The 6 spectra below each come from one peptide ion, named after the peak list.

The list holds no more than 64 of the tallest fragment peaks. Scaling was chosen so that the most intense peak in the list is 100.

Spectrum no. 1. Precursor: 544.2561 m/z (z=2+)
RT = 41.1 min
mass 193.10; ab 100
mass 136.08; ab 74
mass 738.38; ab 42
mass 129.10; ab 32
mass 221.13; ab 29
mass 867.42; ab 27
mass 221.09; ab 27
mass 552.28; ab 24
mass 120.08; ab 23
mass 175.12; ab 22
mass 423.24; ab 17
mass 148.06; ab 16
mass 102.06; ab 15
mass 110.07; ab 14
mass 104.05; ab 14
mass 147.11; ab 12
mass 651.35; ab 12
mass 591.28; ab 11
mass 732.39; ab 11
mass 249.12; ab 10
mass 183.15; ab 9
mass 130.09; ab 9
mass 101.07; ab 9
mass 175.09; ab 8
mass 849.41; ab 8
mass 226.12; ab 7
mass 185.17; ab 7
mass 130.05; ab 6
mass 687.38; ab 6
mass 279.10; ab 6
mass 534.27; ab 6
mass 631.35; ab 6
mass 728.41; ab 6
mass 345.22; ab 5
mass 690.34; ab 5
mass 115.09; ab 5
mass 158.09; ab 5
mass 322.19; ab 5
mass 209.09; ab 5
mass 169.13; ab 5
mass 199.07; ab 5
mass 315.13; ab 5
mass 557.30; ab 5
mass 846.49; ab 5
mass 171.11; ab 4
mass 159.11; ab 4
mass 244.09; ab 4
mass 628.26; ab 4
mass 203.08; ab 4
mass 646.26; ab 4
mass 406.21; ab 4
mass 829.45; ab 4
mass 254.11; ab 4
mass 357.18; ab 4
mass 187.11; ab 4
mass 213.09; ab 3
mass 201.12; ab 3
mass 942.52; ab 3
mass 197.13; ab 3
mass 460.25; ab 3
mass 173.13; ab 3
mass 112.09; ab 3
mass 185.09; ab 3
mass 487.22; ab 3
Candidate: GYESVETFR [almost certain, 99%]
Modifications: none | Theoretical neutral mass: 1086.4982 Da | Organism: Drosophila melanogaster | Order not shown by the fragments: G1-Y2
Fragment assignments: 193.10 [a_2]; 136.08 [imm. Y]; 738.38 [y_6]; 221.13 [internal-TF-CO]; 867.42 [y_7]; 221.09 [b_2]; 552.28 [y_4]; 120.08 [imm. F]; 175.12 [y_1]; 423.24 [y_3]; 102.06 [imm. E]; 651.35 [y_5]; 249.12 [internal-TF]; 849.41 [y_7-H2O]; 534.27 [y_4-H2O]; 158.09 [y_1-NH3]; 322.19 [y_2]; 159.11 [internal-SV-CO]; 406.21 [y_3-NH3]; 187.11 [internal-SV]; 112.09 [imm. R-NH3]

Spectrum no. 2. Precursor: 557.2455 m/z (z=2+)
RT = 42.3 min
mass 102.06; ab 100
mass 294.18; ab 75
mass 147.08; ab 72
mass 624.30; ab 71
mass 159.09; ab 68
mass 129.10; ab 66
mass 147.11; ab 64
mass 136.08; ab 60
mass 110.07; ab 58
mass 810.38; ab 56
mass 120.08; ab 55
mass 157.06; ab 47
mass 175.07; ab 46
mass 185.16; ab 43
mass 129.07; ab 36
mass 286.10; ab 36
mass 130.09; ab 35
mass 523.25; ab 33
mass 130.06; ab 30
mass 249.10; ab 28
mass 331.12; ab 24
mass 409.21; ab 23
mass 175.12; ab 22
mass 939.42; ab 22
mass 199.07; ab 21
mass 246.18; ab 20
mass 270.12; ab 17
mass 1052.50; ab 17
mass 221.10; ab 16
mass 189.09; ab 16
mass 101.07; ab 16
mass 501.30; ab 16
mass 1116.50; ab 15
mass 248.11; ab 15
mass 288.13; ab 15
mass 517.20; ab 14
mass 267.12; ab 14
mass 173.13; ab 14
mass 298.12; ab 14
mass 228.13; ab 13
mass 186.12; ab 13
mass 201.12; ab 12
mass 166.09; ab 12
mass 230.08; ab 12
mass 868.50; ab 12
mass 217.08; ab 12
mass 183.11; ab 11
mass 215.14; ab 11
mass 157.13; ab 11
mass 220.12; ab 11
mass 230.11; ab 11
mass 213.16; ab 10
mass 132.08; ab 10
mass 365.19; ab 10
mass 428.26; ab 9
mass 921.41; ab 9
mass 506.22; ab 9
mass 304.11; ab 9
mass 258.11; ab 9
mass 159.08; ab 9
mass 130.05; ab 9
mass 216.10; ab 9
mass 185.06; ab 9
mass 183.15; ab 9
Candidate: SSEWTNDFK [almost certain, 99%]
Modifications: none | Theoretical neutral mass: 1112.4775 Da | Organism: Drosophila melanogaster | Order not shown by the fragments: none
Fragment assignments: 102.06 [imm. E]; 294.18 [y_2]; 147.08 [a_2]; 624.30 [y_5]; 159.09 [imm. W]; 129.10 [y_1-H2O]; 147.11 [y_1]; 810.38 [y_6]; 120.08 [imm. F]; 157.06 [b_2-H2O]; 175.07 [b_2]; 286.10 [b_3-H2O]; 130.09 [y_1-NH3]; 523.25 [y_4]; 331.12 [internal-TND]; 409.21 [y_3]; 939.42 [y_7]; 199.07 [internal-SE-H2O]; 270.12 [internal-WT-H2O]; 189.09 [internal-SE-CO]; 288.13 [internal-WT]; 517.20 [internal-WTND]; 230.08 [internal-ND]; 217.08 [internal-SE]; 921.41 [y_7-H2O]; 506.22 [y_4-NH3]; 304.11 [b_3]; 216.10 [internal-TN]

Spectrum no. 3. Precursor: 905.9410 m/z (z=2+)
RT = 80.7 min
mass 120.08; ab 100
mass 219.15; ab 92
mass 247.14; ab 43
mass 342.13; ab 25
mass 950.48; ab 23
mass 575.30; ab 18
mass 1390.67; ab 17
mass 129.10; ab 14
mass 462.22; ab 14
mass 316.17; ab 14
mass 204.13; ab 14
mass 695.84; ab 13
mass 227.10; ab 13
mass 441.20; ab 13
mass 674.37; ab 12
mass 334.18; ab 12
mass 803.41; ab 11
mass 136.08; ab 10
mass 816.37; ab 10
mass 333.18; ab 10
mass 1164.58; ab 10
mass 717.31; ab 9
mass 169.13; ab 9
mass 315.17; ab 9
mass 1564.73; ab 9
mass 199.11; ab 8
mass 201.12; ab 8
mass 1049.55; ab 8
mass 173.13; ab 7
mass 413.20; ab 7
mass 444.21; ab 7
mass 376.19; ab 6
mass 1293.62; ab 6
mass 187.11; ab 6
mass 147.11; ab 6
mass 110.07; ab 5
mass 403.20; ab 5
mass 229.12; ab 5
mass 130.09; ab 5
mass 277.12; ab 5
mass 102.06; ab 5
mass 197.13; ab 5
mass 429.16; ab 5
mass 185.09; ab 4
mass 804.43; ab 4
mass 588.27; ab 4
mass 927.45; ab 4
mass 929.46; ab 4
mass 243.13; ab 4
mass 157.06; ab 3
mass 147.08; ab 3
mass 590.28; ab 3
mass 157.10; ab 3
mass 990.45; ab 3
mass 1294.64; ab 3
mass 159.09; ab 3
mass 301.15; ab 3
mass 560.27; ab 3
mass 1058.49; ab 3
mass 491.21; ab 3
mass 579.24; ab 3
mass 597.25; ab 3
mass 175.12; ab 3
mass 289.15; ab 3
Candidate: FVSSPEDVFEVIEEGK [almost certain, 99%]
Modifications: none | Theoretical neutral mass: 1809.8673 Da | Order not shown by the fragments: F1-V2
Fragment assignments: 120.08 [imm. F]; 219.15 [a_2]; 247.14 [b_2]; 342.13 [internal-PED]; 950.48 [y_8]; 575.30 [y_5]; 1390.67 [y_12]; 129.10 [y_1-H2O]; 462.22 [y_4]; 316.17 [b_3-H2O]; 204.13 [y_2]; 695.84 [y_12 2+]; 227.10 [internal-PE]; 441.20 [internal-PEDV]; 674.37 [y_6]; 334.18 [b_3]; 803.41 [y_7]; 333.18 [y_3]; 1164.58 [y_10]; 717.31 [internal-PEDVFE]; 315.17 [y_3-H2O]; 1564.73 [y_14]; 199.11 [internal-PE-CO]; 201.12 [internal-EV-CO]; 1049.55 [y_9]; 444.21 [y_4-H2O]; 376.19 [internal-VFE]; 1293.62 [y_11]; 187.11 [y_2-NH3]; 147.11 [y_1]; 403.20 [b_4-H2O]; 229.12 [internal-EV]; 130.09 [y_1-NH3]; 277.12 [internal-FE]; 102.06 [imm. E]; 429.16 [internal-SPED]; 185.09 [internal-SP]; 588.27 [internal-PEDVF]; 243.13 [internal-IE]; 157.10 [internal-SP-CO]; 990.45 [b_9-H2O]; 491.21 [internal-EDVF]

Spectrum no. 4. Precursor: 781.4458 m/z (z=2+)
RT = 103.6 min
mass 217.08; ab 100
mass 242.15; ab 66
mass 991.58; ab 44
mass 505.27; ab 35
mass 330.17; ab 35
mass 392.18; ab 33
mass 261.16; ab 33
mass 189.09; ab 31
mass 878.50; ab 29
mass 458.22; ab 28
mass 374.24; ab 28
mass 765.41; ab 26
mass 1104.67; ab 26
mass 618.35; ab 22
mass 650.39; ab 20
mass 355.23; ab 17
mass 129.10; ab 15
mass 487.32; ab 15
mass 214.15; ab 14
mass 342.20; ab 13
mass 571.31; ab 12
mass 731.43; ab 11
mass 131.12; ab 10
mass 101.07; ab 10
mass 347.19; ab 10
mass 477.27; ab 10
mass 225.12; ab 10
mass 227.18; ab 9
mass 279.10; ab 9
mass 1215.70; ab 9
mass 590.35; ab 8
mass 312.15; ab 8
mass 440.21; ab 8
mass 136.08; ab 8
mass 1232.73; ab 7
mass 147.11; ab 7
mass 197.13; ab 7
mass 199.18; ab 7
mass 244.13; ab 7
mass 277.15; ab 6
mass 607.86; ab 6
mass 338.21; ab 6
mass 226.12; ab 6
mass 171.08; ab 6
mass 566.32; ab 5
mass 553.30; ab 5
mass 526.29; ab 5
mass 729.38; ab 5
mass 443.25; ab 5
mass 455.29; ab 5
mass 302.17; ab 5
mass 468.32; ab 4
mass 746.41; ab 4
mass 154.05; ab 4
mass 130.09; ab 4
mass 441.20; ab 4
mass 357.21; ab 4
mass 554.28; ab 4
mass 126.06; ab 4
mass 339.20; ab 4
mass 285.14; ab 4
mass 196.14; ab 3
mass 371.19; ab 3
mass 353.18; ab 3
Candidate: SEIQILIDYLLNK [almost certain, 99%]
Modifications: none | Theoretical neutral mass: 1560.8763 Da | Organism: Drosophila melanogaster | Order not shown by the fragments: S1-E2
Fragment assignments: 217.08 [b_2]; 242.15 [internal-IQ]; 991.58 [y_8]; 505.27 [internal-LIDY]; 330.17 [b_3]; 392.18 [internal-IDY]; 261.16 [y_2]; 189.09 [a_2]; 878.50 [y_7]; 458.22 [b_4]; 374.24 [y_3]; 765.41 [y_6]; 1104.67 [y_9]; 650.39 [y_5]; 355.23 [internal-IQI]; 129.10 [y_1-H2O]; 487.32 [y_4]; 214.15 [internal-IQ-CO]; 342.20 [internal-LID]; 571.31 [b_5]; 101.07 [imm. Q]; 227.18 [internal-IL]; 279.10 [internal-DY]; 1215.70 [y_10-NH3]; 312.15 [b_3-H2O]; 440.21 [b_4-H2O]; 136.08 [imm. Y]; 1232.73 [y_10]; 147.11 [y_1]; 199.18 [internal-IL-CO]; 244.13 [y_2-NH3]; 277.15 [internal-YL]; 607.86 [y_10-H2O 2+]; 553.30 [b_5-H2O]; 455.29 [internal-ILID]; 302.17 [a_3]; 468.32 [internal-IQIL]; 130.09 [y_1-NH3]; 441.20 [b_4-NH3]; 357.21 [y_3-NH3]; 554.28 [b_5-NH3]; 371.19 [internal-EIQ]; 353.18 [internal-EIQ-H2O]

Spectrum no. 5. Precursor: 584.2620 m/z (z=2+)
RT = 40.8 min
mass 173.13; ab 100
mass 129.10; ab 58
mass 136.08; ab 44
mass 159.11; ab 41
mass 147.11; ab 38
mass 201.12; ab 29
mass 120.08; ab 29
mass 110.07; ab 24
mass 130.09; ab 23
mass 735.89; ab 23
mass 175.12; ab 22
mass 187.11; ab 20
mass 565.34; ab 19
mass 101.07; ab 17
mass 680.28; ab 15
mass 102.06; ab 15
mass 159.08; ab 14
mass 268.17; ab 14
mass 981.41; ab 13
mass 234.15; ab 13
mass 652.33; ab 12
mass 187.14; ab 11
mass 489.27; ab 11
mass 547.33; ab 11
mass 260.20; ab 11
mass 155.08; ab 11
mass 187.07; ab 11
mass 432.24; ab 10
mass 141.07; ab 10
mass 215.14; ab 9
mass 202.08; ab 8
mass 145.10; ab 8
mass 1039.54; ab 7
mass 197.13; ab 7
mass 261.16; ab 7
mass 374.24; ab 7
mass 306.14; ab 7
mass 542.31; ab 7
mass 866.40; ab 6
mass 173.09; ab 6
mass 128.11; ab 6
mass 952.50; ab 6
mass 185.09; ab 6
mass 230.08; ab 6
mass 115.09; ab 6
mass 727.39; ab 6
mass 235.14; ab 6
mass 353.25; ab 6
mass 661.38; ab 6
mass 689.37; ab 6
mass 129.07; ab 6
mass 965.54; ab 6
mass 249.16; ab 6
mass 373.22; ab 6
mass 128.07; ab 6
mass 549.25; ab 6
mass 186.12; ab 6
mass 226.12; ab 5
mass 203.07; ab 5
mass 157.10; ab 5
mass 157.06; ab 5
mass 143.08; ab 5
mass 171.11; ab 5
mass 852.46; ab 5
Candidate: SVDSVMEMNR [highly likely, 90%]
Modifications: none | Theoretical neutral mass: 1166.5060 Da | Organism: Drosophila melanogaster | Order not shown by the fragments: S1-V2, S4-V5, E7-N9
Fragment assignments: 159.11 [a_2]; 175.12 [y_1]; 187.11 [b_2]; 680.28 [y_5]; 102.06 [imm. E]; 981.41 [y_8]; 866.40 [y_7]; 549.25 [y_4]

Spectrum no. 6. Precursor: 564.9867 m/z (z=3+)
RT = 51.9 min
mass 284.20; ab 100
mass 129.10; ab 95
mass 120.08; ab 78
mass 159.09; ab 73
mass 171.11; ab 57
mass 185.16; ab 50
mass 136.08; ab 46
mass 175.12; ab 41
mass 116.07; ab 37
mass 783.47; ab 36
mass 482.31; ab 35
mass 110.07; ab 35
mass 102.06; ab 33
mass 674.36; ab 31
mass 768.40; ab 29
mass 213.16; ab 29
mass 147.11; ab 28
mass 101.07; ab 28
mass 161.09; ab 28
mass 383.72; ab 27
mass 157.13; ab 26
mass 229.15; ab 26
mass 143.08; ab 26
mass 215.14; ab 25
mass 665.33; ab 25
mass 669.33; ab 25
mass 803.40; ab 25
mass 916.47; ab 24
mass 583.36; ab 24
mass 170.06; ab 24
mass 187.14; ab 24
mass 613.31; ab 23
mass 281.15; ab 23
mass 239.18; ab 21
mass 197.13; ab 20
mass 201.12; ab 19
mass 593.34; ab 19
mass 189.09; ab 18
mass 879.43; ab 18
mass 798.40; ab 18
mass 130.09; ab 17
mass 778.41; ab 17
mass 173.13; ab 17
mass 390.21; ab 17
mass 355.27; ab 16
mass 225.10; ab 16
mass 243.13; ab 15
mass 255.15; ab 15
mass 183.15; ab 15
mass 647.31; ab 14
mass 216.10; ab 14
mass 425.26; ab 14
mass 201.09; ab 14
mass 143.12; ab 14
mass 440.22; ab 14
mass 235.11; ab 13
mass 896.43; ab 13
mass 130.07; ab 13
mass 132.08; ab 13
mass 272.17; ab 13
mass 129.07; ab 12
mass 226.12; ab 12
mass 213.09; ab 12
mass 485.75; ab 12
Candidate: KPMAGQPSISITPLPR [highly likely, 90%]
Modifications: none | Theoretical neutral mass: 1691.9393 Da | Order not shown by the fragments: K1-G5, P7-I9, S10-I11, P13-L14
Fragment assignments: 175.12 [y_1]; 783.47 [y_7]; 482.31 [y_4]; 101.07 [imm. Q]; 383.72 [y_7-NH3 2+]; 583.36 [y_5]; 613.31 [b_6]; 243.13 [b_5 2+]; 255.15 [y_2-NH3]; 272.17 [y_2]

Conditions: The sample is from Drosophila melanogaster. Proteins were cut into peptides with trypsin. Setup: Q Exactive, HCD.